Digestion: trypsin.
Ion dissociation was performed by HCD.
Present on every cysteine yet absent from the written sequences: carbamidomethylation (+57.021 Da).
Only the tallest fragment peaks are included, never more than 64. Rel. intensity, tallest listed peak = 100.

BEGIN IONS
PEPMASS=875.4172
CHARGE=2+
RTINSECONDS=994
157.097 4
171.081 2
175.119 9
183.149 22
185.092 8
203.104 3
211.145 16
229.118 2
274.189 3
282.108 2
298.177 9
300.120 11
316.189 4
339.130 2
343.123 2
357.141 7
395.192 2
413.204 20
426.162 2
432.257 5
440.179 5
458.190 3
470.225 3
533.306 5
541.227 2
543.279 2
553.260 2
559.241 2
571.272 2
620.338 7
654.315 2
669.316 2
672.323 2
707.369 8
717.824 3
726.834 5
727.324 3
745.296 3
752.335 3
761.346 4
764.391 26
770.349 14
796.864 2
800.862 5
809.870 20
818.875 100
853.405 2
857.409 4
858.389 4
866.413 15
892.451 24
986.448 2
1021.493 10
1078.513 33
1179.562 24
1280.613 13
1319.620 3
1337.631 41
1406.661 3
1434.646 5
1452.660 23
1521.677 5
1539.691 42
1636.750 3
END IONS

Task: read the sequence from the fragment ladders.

Precursor neutral mass is 1748.820 Da (m/z 875.4172, charge state 2+).

y ions: C-terminus first, starting mass water plus a proton (19.018):
y1 175.119: +156.101 = R
y2 274.189: +99.070 = V
y4 432.257: +158.068 = a mass that would fit A + S, or G + T
y5 533.306: +101.049 = T
y6 620.338: +87.032 = S
y7 707.369: +87.031 = S
y8 764.391: +57.022 = G
y9 892.451: +128.060 = Q
y10 1021.493: +129.042 = E
y11 1078.513: +57.020 = G
y12 1179.562: +101.049 = T
y13 1280.613: +101.051 = T
y14 1337.631: +57.018 = G
y15 1452.660: +115.029 = maybe D
y16 1539.691: +87.031 = S
y17 1636.750: +97.059 = P
End of the y ladder to MH+: 113.08 = L/I

b fragments, read from the N-terminus, starting with one proton (1.007):
b2 211.145: +210.138 = a mass that would fit L/I + P
b3 298.177: +87.032 = S
b4 413.204: +115.027 = maybe D
b5 470.225: +57.021 = G
b6 571.272: +101.047 = T
b7 672.323: +101.051 = T
b? 858.389: +186.066 = a mass that would fit W, or A + D, or E + G
b? 986.448: +128.059 = Q

Putting the steps together: LPS{115.027}GTTGEQGSST{158.068}VR. This is not a full sequence. Any L could be I.

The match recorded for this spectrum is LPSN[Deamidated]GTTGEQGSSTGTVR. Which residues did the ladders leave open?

The gap of 115.027 is N[Deamidated], calculated 115.027.
The gap of 158.068 is GT, calculated 158.069.
Peptide mass: 1748.818 Da (calculated).

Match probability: 99%
Identified fragments: 175.119 y(1); 274.189 y(2); 432.257 y(4); 533.306 y(5); 620.338 y(6); 707.369 y(7); 764.391 y(8); 892.451 y(9); 1021.493 y(10); 1078.513 y(11); 1179.562 y(12); 1280.613 y(13); 1337.631 y(14); 669.316 y(14)^2+; 1452.660 y(15); 726.834 y(15)^2+; 1539.691 y(16); 770.349 y(16)^2+; 1636.750 y(17); 818.875 y(17)^2+; 211.145 b(2); 298.177 b(3); 413.204 b(4); 470.225 b(5); 571.272 b(6); 672.323 b(7); 858.389 b(9); 986.448 b(10); 1319.620 y(14)-18; 1434.646 y(15)-18; 717.824 y(15)-18^2+; 1521.677 y(16)-18; 761.346 y(16)-18^2+; 809.870 y(17)-18^2+; 395.192 b(4)-18; 553.260 b(6)-18; 654.315 b(7)-18; 183.149 a(2); 543.279 a(6); 866.413 precursor-18^2+; 157.097 int PS-28; 185.092 int PS; 203.104 int TT; 282.108 int PSN[Deamidated]-18; 300.120 int PSN[Deamidated]; 357.141 int PSN[Deamidated]G; 458.190 int PSN[Deamidated]GT; 559.241 int PSN[Deamidated]GTT